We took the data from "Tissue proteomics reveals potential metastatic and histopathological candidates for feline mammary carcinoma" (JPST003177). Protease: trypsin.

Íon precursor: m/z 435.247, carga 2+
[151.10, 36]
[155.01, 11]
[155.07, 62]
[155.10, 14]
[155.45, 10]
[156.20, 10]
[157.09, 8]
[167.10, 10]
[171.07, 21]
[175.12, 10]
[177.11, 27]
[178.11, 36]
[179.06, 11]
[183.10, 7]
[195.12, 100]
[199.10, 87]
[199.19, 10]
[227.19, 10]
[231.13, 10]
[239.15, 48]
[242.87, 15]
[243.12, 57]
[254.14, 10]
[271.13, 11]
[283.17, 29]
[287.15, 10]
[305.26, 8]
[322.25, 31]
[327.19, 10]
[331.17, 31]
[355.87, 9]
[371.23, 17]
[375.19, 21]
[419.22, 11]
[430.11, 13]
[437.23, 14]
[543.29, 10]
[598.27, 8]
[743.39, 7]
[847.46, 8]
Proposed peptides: no confident match